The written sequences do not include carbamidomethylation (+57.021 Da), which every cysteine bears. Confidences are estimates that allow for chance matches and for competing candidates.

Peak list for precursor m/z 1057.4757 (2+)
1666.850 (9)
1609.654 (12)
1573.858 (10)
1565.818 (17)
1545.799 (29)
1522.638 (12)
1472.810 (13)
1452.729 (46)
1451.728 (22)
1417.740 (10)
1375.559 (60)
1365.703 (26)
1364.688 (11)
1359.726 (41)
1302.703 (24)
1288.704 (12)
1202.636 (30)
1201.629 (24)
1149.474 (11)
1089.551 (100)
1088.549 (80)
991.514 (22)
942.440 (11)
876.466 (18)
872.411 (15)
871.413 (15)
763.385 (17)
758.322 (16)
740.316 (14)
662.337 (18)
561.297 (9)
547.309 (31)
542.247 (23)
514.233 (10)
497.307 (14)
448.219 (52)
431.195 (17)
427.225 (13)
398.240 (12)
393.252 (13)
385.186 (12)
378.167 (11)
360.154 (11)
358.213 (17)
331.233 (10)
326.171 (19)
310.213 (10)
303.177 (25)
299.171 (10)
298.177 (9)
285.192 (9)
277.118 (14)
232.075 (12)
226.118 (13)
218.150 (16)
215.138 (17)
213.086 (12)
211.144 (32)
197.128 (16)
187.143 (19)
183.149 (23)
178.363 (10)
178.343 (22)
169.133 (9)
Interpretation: PLFFSFPEYTECYGNSR
Estimated confidence: likely, 75%
Neutral mass: 2112.937 Da
Interpreted peaks:
1666.850 (9) (?)
1609.654 (12) (y_13)
1573.858 (10) (?)
1565.818 (17) (?)
1545.799 (29) (?)
1522.638 (12) (y_12)
1472.810 (13) (?)
1452.729 (46) (?)
1451.728 (22) (?)
1417.740 (10) (?)
1375.559 (60) (y_11)
1365.703 (26) (?)
1364.688 (11) (?)
1359.726 (41) (?)
1302.703 (24) (?)
1288.704 (12) (?)
1202.636 (30) (?)
1201.629 (24) (?)
1149.474 (11) (y_9)
1089.551 (100) (?)
1088.549 (80) (?)
991.514 (22) (?)
942.440 (11) (?)
876.466 (18) (?)
872.411 (15) (?)
871.413 (15) (?)
763.385 (17) (?)
758.322 (16) (?)
740.316 (14) (?)
662.337 (18) (?)
561.297 (9) (?)
547.309 (31) (?)
542.247 (23) (?)
514.233 (10) (?)
497.307 (14) (?)
448.219 (52) (?)
431.195 (17) (?)
427.225 (13) (?)
398.240 (12) (?)
393.252 (13) (?)
385.186 (12) (?)
378.167 (11) (?)
360.154 (11) (?)
358.213 (17) (b_3)
331.233 (10) (?)
326.171 (19) (?)
310.213 (10) (?)
303.177 (25) (?)
299.171 (10) (?)
298.177 (9) (?)
285.192 (9) (?)
277.118 (14) (?)
232.075 (12) (?)
226.118 (13) (?)
218.150 (16) (?)
215.138 (17) (?)
213.086 (12) (?)
211.144 (32) (b_2)
197.128 (16) (?)
187.143 (19) (?)
183.149 (23) (a_2)
178.363 (10) (?)
178.343 (22) (?)
169.133 (9) (?)

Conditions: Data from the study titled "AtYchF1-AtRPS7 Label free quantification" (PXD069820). Biological source: Arabidopsis thaliana. Experimental condition: material: whole seedlings; time: 11 days old. Enzyme used for proteolysis: trypsin. Acquisition details: instrument Orbitrap Fusion Lumos, fragmentation HCD.